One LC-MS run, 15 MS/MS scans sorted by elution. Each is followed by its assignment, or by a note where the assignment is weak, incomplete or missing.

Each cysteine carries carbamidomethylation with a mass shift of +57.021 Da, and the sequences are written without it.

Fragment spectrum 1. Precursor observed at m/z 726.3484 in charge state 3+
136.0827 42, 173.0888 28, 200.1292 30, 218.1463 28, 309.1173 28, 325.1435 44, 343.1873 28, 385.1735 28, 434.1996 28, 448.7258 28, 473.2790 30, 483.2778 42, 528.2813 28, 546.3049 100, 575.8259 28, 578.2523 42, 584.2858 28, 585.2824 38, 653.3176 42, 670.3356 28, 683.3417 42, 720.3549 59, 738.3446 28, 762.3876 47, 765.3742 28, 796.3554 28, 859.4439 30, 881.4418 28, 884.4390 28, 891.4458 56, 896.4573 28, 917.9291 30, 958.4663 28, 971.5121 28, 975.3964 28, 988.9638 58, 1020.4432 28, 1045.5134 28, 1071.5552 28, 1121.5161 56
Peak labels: a2 = 173.09, y2 = 218.15, b4-H2O = 325.14, y4-NH3 = 343.19, b9-H2O++ = 448.73, y5 = 546.30, y17++ = 917.93, y19++ = 988.96, y9 = 1020.44
Match: EAAAADKKEAATEETDWAAAK
Confidence: good
Alternatives: n/a
Formula: C92H145N25O36
Neutral mass: 2176.023 Da
Residues the ladder does not order: E1-A2, A5-T12, E13-D16, W17-A19, A20-K21

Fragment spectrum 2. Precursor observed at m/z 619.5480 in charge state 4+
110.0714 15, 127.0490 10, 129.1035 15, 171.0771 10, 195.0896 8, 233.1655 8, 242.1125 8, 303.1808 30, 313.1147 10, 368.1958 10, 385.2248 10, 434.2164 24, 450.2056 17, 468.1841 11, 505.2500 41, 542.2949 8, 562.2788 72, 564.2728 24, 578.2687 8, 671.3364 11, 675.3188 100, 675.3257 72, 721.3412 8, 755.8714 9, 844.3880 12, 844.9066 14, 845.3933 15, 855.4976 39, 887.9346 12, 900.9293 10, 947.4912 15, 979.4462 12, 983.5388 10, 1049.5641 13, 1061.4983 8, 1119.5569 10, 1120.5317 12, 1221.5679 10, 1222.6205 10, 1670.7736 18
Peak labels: Imm-H = 110.07, y3 = 303.18, b4-H2O = 313.11, y4 = 450.21, y6 = 578.27, y7 = 675.33, b19++ = 844.39, b20++ = 900.93, y11 = 1061.50, b19-NH3 = 1670.77
Match: GDTGPAGPKGEPGVHGESGIPGAM(+15.99)GAR
Confidence: tentative
Alternatives: GDTGPAGPKGEPGVHGESGIP(+15.99)GAMGAR [speculative]
Neutral mass: 2474.163 Da

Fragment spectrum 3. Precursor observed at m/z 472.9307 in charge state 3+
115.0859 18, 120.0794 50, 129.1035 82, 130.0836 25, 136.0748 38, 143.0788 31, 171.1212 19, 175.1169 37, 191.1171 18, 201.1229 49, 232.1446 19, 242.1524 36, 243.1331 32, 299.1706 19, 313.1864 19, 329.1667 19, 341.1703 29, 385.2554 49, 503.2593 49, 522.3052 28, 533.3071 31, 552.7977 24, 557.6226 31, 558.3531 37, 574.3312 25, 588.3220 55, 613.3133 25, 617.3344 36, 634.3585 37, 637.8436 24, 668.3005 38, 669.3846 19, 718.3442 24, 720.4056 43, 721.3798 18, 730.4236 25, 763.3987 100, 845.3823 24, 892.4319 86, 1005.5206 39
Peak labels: a2 = 115.09, b2 = 143.08, y1 = 175.12, b3 = 242.15, internal-LE = 243.13, b4 = 313.19, y8++ = 503.26, y4 = 533.31, y9++ = 552.80, y10++ = 588.32, b12-NH3++ = 613.31, y5-NH3 = 617.33, y5 = 634.36, y11++ = 637.84, y6 = 763.40, y7 = 892.43, y8 = 1005.52
Match: AAVAVLEETTKER
Confidence: firm
Alternatives: n/a
Formula: C60H105N17O22
Neutral mass: 1415.770 Da
Residues the ladder does not order: T10-E12

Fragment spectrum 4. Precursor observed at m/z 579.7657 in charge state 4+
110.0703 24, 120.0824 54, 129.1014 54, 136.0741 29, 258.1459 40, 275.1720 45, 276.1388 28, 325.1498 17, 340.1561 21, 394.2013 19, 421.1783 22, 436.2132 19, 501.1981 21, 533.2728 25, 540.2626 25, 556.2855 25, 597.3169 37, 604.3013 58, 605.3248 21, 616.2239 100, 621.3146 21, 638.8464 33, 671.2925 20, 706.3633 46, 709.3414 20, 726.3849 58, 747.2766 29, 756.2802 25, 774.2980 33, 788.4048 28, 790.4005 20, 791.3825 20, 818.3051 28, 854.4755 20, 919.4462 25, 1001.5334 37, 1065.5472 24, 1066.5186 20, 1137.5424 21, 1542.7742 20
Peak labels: Imm-F = 120.08, y1-H2O = 129.10, y2-NH3 = 258.15, y2 = 275.17, b4-H2O = 325.15, internal-PSSND = 501.20, y8++ = 533.27, y9++ = 597.32, internal-PSSNDD = 616.22, y11++ = 706.36, b8-H2O = 756.28, b8 = 774.30, y6 = 790.40, y8 = 1065.55, y12 = 1542.77
Match: TGPSSNDDMAFQFKPRM(+15.99)DQK
Confidence: good
Alternatives: n/a
Formula: C97H150N28O34S2
Protein: Uncharacterized protein lgals4 isoform X3 (lgals4, A0A9R0BDJ3)
Neutral mass: 2315.034 Da
Residues the ladder does not order: T1-D8, A10-F11, F13-K14, P15-D18, Q19-K20

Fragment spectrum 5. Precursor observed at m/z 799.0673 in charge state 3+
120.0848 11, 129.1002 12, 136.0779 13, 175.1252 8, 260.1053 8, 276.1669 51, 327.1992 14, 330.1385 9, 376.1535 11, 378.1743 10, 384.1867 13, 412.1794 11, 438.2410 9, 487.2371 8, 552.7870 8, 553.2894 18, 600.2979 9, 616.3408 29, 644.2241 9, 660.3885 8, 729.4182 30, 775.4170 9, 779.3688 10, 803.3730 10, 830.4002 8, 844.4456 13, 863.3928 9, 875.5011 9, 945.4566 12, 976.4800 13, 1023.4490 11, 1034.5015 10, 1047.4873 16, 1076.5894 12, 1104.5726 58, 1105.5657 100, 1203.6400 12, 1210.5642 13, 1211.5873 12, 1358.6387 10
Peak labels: Imm-Y = 136.08, y2 = 276.17, b3 = 327.20, b4 = 487.24, y9++ = 552.79, y5 = 616.34, y6 = 729.42, y7 = 844.45, y9 = 1104.57, y10 = 1203.64
Match: VVQCSDLGLGYVPYDIPKDTR
Confidence: good
Alternatives: n/a
Formula: C106H167N27O34S
Neutral mass: 2394.180 Da
Residues the ladder does not order: V1-Q3, S5-Y11, P13-Y14, P17-D19, T20-R21

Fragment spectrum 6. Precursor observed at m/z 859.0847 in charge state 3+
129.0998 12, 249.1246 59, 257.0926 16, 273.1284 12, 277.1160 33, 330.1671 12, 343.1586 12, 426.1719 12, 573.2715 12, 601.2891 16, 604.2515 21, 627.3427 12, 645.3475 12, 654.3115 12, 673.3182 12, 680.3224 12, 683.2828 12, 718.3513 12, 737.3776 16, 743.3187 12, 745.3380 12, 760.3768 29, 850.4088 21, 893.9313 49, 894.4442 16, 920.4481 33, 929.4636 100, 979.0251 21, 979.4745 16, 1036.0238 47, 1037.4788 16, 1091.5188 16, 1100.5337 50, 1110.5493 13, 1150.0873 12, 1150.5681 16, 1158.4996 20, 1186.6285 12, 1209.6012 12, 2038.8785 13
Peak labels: a2 = 249.12, b2 = 277.12, y5-H2O = 627.34, y5 = 645.35, y12++ = 680.32, b6 = 718.35, y6 = 760.38, y15++ = 850.41, y16++ = 893.93, y17-H2O++ = 920.45, y17++ = 929.46, y19++ = 1036.02, y20-H2O++ = 1091.52, y20++ = 1100.53, y21++ = 1150.09, y10-NH3 = 1158.50
Match: EFVENVASNLILAQGDDDERNAR
Confidence: good
Alternatives: n/a
Formula: C107H171N33O41
Protein: Collagen alpha-2(VI) chain (LOC109098327, A0A8C1MPB0)
Neutral mass: 2574.232 Da
Residues the ladder does not order: E1-F2, N5-V6, N9-I11, L12-D17, E19-R23

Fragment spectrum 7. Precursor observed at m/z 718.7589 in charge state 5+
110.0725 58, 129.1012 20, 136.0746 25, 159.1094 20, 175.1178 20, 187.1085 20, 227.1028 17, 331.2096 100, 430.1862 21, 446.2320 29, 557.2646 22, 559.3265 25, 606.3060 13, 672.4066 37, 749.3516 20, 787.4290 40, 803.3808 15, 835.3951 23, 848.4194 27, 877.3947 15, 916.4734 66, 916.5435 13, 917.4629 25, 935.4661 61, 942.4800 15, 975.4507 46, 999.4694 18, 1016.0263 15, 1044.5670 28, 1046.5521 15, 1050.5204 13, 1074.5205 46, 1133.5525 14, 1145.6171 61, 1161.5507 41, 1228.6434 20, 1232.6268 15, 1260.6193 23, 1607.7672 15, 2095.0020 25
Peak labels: Imm-H = 110.07, Imm-Y = 136.07, y1 = 175.12, b2 = 187.11, internal-PE = 227.10, y3 = 331.21, y4 = 446.23, y5 = 559.33, y6 = 672.41, y7 = 787.43, y8 = 916.47, y9 = 1044.57, y10 = 1145.62, a11 = 1232.63, b11 = 1260.62
Match: VSVVQYSRDPEVHFYLNTYM(+15.99)TKEDILDGVR
Confidence: good
Alternatives: n/a
Formula: C160H245N41O51S
Neutral mass: 3588.758 Da
Residues the ladder does not order: V1-S2, V3-E11, V12-M20, G28-V29

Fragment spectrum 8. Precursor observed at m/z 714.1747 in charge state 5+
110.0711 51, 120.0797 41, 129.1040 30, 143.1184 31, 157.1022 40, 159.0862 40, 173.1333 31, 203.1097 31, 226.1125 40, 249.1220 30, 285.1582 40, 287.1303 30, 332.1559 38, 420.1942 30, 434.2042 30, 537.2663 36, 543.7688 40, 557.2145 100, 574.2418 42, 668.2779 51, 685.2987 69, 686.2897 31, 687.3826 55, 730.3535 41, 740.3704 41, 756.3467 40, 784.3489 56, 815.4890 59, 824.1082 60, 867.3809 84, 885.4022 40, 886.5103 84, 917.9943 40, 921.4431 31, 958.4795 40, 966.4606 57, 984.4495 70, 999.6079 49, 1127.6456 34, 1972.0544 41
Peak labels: Imm-H = 110.07, internal-GAGV = 285.16, b8-H2O++ = 434.20, b5 = 557.21, y6 = 687.38, b7 = 784.35, y7 = 815.49, y24+++ = 824.11, b8-H2O = 867.38, b8 = 885.40, y8 = 886.51, y17++ = 917.99, b19-NH3++ = 958.48, b9-H2O = 966.46, b9 = 984.45, y9 = 999.61, y10 = 1127.65, y18 = 1972.05
Match: (-17.03)-QSDKDQVTVIGAGVTLHEALAAHDQLAKEGVNIR
Confidence: good
Alternatives: n/a
Formula: C153H252N46O52
Neutral mass: 3565.837 Da
Residues the ladder does not order: Q1-D5, Q6-V7, G11-L16, E18-D24, E29-R34

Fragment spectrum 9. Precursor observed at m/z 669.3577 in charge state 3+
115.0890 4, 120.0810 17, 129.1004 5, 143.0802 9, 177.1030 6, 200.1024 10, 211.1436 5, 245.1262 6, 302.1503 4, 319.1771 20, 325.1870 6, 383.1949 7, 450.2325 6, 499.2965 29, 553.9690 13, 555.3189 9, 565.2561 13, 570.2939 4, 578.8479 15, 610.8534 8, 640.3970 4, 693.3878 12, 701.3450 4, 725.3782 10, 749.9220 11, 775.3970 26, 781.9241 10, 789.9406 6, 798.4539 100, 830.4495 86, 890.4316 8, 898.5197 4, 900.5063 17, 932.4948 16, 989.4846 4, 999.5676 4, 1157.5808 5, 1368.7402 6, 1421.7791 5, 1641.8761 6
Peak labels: Imm-F = 120.08, b2 = 143.08, b3 = 200.10, internal-GFP = 302.15, internal-PLN = 325.19, y9-CH4SO++ = 578.85, y9++ = 610.85, y11-CH4SO++ = 693.39, y11++ = 725.38, y12-CH4SO++ = 749.92, y12++ = 781.92, y13-CH4SO++ = 798.45, y13++ = 830.45, y15++ = 932.49, y13-H2O = 1641.88
Match: AAGFPLNDQLFQM(+15.99)IIRR
Confidence: good
Alternatives: n/a
Formula: C90H144N26O24S
Neutral mass: 2005.051 Da
Residues the ladder does not order: N7-D8, Q9-R17

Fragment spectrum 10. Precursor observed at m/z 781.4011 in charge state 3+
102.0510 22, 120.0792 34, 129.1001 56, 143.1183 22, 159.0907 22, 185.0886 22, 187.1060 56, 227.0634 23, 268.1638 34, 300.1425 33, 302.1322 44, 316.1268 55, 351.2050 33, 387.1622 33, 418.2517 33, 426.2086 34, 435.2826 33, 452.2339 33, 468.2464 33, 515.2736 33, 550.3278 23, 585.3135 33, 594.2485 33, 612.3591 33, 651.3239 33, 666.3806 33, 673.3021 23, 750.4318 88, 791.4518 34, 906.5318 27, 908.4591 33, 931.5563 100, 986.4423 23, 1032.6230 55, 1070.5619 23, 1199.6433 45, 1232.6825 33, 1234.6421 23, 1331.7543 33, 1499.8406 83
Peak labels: Imm-F = 120.08, Imm-W = 159.09, y2-NH3 = 187.11, internal-AVP = 268.16, internal-AET = 302.13, internal-WE = 316.13, y3 = 351.21, internal-WEA = 387.16, internal-PAVAE = 468.25, y12++ = 666.38, y14++ = 750.43, y15-NH3++ = 791.45, y8 = 931.56, y9 = 1032.62, y11 = 1232.68, y12 = 1331.75, y14 = 1499.84
Match: (+42.01)-AEDWEAVPAVAETPEIKLFGK
Confidence: good
Alternatives: n/a
Formula: C108H164N24O34
Neutral mass: 2341.181 Da
Residues the ladder does not order: A1-V7, P8-A9, A11-E12, P14-L18, F19-K21

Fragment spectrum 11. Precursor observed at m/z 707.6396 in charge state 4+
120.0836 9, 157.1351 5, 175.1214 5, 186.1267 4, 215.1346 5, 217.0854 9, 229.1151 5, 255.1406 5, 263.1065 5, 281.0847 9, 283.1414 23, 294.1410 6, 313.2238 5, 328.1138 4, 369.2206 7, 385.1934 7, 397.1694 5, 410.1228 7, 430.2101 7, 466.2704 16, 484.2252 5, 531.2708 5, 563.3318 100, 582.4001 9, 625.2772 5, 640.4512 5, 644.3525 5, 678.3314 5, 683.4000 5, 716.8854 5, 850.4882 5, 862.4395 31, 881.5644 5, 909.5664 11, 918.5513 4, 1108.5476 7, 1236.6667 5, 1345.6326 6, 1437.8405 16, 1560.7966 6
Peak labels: Imm-F = 120.08, y1 = 175.12, y2-NH3 = 255.14, internal-PGQ = 283.14, y3 = 369.22, internal-PSDP = 397.17, internal-PGQF = 430.21, y4 = 466.27, y5 = 563.33, b6 = 582.40, y8 = 862.44, b9 = 909.57, b14 = 1437.84
Match: KLIGGIIDVVSNIDPGQFVPSDPPPPR
Confidence: good
Alternatives: n/a
Formula: C129H207N33O38
Neutral mass: 2826.529 Da
Residues the ladder does not order: K1-I6, I7-V9, V10-D14, P15-V19, P20-D22

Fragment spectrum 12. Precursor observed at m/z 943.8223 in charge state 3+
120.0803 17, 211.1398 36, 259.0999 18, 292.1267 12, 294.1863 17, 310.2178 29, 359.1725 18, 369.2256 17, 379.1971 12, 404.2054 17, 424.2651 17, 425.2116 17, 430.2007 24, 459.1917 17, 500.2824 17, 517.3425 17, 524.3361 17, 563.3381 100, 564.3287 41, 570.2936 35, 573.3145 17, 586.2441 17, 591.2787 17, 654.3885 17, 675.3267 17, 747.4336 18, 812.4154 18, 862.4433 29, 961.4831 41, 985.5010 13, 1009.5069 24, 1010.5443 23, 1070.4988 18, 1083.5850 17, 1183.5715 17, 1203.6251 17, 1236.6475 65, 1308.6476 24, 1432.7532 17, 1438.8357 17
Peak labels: Imm-F = 120.08, b3-H2O = 294.19, y4 = 517.34, b5 = 524.34, internal-PLVEM = 570.29, y6 = 747.43, y7 = 862.44, y8 = 1009.51, y11 = 1236.65, y13 = 1432.75
Match: LTPLVEMIEEQNPVGAVFDTEKLEK
Confidence: good
Alternatives: n/a
Formula: C126H205N29O42S
Neutral mass: 2828.445 Da
Residues the ladder does not order: L1-V5, E6-N12, P13-V14, G15-V17, T20-E21, K22-K25

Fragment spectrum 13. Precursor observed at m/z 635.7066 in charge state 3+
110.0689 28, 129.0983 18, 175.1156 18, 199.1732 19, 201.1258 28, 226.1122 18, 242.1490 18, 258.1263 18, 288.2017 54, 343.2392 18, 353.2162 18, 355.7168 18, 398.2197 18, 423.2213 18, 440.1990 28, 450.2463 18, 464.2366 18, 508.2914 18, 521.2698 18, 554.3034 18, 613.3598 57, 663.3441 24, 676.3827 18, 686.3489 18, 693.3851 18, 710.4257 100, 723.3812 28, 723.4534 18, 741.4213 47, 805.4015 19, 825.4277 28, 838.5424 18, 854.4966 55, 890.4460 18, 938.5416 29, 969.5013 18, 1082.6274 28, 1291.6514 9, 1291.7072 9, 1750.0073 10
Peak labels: y1 = 175.12, internal-QI = 242.15, y2 = 288.20, a3 = 343.24, b3-H2O = 353.22, y6++ = 355.72, y5 = 613.36, y6-NH3 = 693.39, y6 = 710.43, b6 = 741.42, b7 = 854.50, y8 = 938.54
Match: (+42.01)-SKLEQILILDPPIDLR
Confidence: good
Alternatives: n/a
Formula: C87H149N21O26
Neutral mass: 1904.098 Da
Residues the ladder does not order: S1-I6, L9-D10, P12-D14

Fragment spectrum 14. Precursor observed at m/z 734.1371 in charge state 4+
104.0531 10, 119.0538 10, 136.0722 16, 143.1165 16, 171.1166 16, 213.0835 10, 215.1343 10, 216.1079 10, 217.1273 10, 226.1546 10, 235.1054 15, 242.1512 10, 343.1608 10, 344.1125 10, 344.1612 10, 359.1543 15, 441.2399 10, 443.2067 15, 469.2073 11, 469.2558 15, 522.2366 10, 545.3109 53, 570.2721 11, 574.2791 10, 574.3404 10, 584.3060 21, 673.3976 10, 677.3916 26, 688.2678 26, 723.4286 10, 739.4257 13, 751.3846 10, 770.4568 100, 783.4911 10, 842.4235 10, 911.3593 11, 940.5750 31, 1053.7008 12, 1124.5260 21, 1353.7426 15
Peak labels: Imm-M = 104.05, a2 = 143.12, b2 = 171.12, y2-H2O = 226.15, b3 = 242.15, y5 = 545.31, y6 = 673.40, y13++ = 677.39, y7 = 770.46, y9 = 940.58, b10 = 1124.53, y13 = 1353.74
Match: AVAYYPDMVNMIVLGDQLGIPKPFGPK
Confidence: good
Alternatives: n/a
Formula: C137H213N31O36S2
Neutral mass: 2932.519 Da
Residues the ladder does not order: A1-V2, Y4-N10, M11-L14, G15-L18, G19-I20, P23-K27

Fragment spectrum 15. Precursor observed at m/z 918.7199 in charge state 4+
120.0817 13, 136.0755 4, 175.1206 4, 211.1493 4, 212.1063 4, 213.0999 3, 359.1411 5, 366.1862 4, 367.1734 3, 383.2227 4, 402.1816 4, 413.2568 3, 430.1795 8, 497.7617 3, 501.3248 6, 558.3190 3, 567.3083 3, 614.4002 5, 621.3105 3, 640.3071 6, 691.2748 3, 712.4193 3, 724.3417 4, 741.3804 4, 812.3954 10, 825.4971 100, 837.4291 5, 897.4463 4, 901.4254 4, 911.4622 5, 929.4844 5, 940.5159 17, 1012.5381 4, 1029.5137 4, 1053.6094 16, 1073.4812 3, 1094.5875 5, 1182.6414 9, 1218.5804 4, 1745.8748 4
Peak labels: Imm-Y = 136.08, y1 = 175.12, b7++ = 413.26, b7 = 825.50, b11 = 1182.64
Match: VLLRTNQQTAGLEIM(+15.99)EQM(+15.99)AVLQETAYEQLYR
Confidence: tentative
Alternatives: n/a
Neutral mass: 3670.850 Da

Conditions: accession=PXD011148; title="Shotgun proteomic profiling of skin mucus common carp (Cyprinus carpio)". organism=Cyprinus carpio. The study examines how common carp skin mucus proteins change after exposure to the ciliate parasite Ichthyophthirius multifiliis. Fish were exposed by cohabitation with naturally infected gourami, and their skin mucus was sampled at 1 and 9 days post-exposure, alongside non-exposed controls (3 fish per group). Conditions of this sample: material: skin mucus; treatment: non-exposed control; group: non-exposed control. Proteins were proteolysed with trypsin. Instrument: TripleTOF 5600.